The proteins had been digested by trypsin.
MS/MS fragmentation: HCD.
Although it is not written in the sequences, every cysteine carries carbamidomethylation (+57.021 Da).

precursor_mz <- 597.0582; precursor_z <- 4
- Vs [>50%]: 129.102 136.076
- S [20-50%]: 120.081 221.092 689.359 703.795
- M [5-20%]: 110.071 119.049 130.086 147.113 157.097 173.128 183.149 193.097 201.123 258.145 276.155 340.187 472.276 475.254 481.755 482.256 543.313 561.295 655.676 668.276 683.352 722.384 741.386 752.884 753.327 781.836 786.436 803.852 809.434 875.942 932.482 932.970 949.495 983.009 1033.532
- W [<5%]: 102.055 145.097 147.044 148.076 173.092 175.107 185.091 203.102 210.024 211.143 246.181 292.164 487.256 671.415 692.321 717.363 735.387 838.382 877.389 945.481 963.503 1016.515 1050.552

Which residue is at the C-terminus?
Residue: lysine (K).

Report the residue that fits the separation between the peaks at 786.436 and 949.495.
Gap of 163.059 observed, consistent with residue mass 163.063 for tyrosine (Y).

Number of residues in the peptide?
Length: 21 residues.

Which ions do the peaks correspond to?
m/z 147.113: y1 +K
m/z 276.155: y2 +E
m/z 472.276: y4 +PV
m/z 543.313: y5 +A
m/z 671.415: y6 +K
m/z 786.436: y7 +D
m/z 949.495: y8 +Y
m/z 475.254: y8 2+
m/z 1050.552: y9 +T
m/z 561.295: y10 2+ +A
m/z 875.942: y15 2+
m/z 932.482: y16 2+ +L
m/z 983.009: y17 2+ +T
m/z 655.676: y17 3+
m/z 1033.532: y18 2+ +T
m/z 689.359: y18 3+
m/z 722.384: y19 3+ +V
m/z 741.386: y20 3+ +G
m/z 221.092: b2 +YG
m/z 129.102: y1-H2O
m/z 130.086: y1-NH3
m/z 258.145: y2-H2O
m/z 193.097: a2
m/z 292.164: a3
m/z 145.097: internal AT-CO
m/z 157.097: internal GV
m/z 173.092: internal AT
m/z 173.128: internal VT-CO
m/z 175.107: internal TT-CO
m/z 185.091: internal TT-H2O
m/z 201.123: internal VT
m/z 203.102: internal TT
m/z 102.055: Imm-E
m/z 136.076: Imm-Y

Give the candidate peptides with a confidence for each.
YGVTTLVRVCDATYDKAPVEK
Reliability: 99%